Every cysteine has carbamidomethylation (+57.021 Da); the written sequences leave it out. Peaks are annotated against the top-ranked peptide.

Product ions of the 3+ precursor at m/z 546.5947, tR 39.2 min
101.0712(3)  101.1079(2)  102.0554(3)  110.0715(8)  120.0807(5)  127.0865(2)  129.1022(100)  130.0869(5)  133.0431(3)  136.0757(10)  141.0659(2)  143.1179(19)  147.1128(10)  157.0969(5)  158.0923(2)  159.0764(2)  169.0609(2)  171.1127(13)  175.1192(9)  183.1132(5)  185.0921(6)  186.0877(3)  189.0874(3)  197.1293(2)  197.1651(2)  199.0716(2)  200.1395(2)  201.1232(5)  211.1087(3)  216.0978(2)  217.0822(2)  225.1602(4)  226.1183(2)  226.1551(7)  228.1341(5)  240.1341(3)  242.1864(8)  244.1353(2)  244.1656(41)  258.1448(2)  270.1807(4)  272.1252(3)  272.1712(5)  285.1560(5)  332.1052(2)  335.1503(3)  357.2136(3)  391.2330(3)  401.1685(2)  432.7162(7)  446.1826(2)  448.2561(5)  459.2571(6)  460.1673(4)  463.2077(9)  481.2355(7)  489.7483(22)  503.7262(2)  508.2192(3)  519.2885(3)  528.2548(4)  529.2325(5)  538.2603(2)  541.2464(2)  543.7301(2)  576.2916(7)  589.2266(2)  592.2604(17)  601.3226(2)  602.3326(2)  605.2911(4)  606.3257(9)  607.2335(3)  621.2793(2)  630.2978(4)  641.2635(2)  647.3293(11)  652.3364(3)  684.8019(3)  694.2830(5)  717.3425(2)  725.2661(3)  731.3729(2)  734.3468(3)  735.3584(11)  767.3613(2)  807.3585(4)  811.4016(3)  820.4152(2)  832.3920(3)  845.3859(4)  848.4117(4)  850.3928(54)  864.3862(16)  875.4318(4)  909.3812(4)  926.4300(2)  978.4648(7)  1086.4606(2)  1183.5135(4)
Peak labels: y1-H2O = 129.1022, a2 = 143.1179, y10++ = 592.2604, b2 = 171.1127, y1 = 147.1128, a3 = 242.1864, imm H = 110.0715, y4 = 459.2571, y1-NH3 = 130.0869, b3 = 270.1807, y10 = 1183.5135, y12++ = 684.8019, y7 = 811.4016, imm C(cam) = 133.0431, imm Q = 101.0712, y2-NH3 = 258.1448, y8 = 926.4300, y9 = 1086.4606, y9++ = 543.7301, imm K = 101.1079
Top hit: GLVANPCDHQSPSQK (near certain)
Calculated mass: 1636.7628 Da; Bonds covered: 8 of 14; Measured neutral mass: 1636.762 Da; Residues the ladder does not order: G1-L2, A4-N5, H9-S11, P12-Q14
Probably mixed in: LNGCAIQCR (2+, m/z 546.26): y1 = 175.1192, b2 = 228.1341, b3 = 285.1560, y2 = 335.1503, y3 = 463.2077, y4 = 576.2916, y5 = 647.3293, y6 = 807.3585

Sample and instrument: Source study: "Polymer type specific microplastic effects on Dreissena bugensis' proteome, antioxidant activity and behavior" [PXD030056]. The sample was prepared from Dreissena rostriformis bugensis. Recorded for this sample: material: digestive gland. The sample was digested using trypsin. Mass spectrometer used: Q Exactive HF-X.